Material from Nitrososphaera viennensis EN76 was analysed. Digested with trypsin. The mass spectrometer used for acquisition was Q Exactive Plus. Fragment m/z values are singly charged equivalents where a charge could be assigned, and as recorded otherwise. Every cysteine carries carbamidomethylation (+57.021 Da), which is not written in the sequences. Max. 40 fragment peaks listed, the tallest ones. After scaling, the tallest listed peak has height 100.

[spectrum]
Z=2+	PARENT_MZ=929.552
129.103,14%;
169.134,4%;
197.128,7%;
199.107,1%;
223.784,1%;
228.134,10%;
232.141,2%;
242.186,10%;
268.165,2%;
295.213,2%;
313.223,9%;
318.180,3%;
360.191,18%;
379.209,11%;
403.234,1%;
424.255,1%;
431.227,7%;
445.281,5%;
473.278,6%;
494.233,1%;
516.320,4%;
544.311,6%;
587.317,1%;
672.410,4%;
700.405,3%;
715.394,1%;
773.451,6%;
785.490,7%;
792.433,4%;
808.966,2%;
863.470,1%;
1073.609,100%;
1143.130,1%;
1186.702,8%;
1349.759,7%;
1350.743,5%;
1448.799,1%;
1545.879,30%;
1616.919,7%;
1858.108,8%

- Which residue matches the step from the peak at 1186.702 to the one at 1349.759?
  With a residue mass of 163.063, tyrosine (Y) matches the gap of 163.057.

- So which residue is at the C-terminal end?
  R (arginine).

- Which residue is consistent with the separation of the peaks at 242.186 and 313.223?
  With a residue mass of 71.037, alanine (A) matches the gap of 71.037.

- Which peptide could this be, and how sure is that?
  LKAPVYIPLAGLKDFGR
Assignment confidence: 99%

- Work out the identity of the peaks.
  y2 (232.141), y3 (379.209), y4 (494.233), y7 (792.433), y8 (863.470), y10 (1073.609), y11 (1186.702), y12 (1349.759), y14 (1545.879), y14++ (773.451), y15 (1616.919), y15++ (808.966), b2 (242.186), b3 (313.223), b6 (672.410), b7 (785.490), b3-H2O (295.213), int. PV-CO (169.134), int. PV (197.128), int. APV (268.165), int. PVY (360.191), int. APVY (431.227), int. PVYI (473.278)

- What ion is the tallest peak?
  m/z 1073.609 = y10; the last 10 residues (PLAGLKDFGR), charge 1+.

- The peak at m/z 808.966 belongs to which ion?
  At m/z 808.966 the ion is y15++, which denotes the last 15 residues (APVYIPLAGLKDFGR), charge 2+.

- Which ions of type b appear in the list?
  b2, b3, b6 and b7.

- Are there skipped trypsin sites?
  Total missed: 2 (after K2 and K13).